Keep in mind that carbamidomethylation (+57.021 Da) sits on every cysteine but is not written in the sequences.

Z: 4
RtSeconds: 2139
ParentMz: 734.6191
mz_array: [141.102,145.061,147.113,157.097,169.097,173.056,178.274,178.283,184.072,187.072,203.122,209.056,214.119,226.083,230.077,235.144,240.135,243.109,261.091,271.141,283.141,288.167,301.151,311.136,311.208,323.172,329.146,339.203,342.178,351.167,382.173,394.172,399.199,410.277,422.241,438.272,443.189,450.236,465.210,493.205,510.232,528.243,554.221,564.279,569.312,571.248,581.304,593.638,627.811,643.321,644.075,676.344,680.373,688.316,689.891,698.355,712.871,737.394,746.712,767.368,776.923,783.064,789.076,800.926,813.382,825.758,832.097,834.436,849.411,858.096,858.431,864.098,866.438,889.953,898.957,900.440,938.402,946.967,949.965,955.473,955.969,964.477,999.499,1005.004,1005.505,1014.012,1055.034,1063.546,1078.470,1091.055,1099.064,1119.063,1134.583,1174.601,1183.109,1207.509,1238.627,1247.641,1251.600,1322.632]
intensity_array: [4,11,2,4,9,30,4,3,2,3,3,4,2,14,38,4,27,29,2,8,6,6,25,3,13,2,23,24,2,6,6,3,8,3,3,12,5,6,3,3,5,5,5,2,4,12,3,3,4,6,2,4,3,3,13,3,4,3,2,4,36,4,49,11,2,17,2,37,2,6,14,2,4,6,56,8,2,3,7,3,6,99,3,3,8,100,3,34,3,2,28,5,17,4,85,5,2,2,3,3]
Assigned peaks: 147.113 = y(1) +K | 689.891 = y(11)++ | 776.923 = y(13)++ +SS | 834.436 = y(14)++ +D | 898.957 = y(15)++ +E | 964.477 = y(16)++ +M | 643.321 = y(16)+++ | 1014.012 = y(17)++ +V | 676.344 = y(17)+++ | 1063.546 = y(18)++ +V | 1099.064 = y(19)++ +A | 1134.583 = y(20)++ +A | 1183.109 = y(21)++ +P | 789.076 = y(21)+++ | 173.056 = b(1) +[Carbamyl]-E | 230.077 = b(2) +G | 329.146 = b(3) +V | 443.189 = b(4) +N | 571.248 = b(5) +Q | 889.953 = y(15)-H2O++ | 955.473 = y(16)-H2O++ | 955.969 = y(16)-NH3++ | 1005.004 = y(17)-H2O++ | 1005.505 = y(17)-NH3++ | 1055.034 = y(18)-NH3++ | 1174.601 = y(21)-NH3++ | 1238.627 = y(22)-NH3++ | 311.136 = b(3)-H2O | 554.221 = b(5)-NH3 | 145.061 = a(1) | 301.151 = a(3) | 141.102 = internal PA-CO | 157.097 = internal GV | 169.097 = internal PA | 214.119 = internal VN | 240.135 = internal PAA | 243.109 = internal NQ | 261.091 = internal ME | 271.141 = internal GVN | 339.203 = internal PAAV | 342.178 = internal VNQ | 399.199 = internal GVNQ | 438.272 = internal PAAVV | 569.312 = internal PAAVVM
What it could be:
1. [Carbamyl]-EGVNQPAAVVMEDSSPHEALRCRVIK, 0.90
Error: +1.1 ppm; Intensity explained: 78%; Protein: Leucine zipper protein 1 (LUZP1, Q86V48); Location: 625-650; Protein's organism: Homo sapiens; Neutral mass: 2934.447 Da

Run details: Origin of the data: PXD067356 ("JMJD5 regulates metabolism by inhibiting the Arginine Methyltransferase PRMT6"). Species in the dataset: Homo sapiens and Mus musculus. The sample: genotype: JMJD5 catalytically dead mutant. The digest was prepared with trypsin. Acquisition details: instrument Orbitrap Fusion Lumos, fragmentation HCD.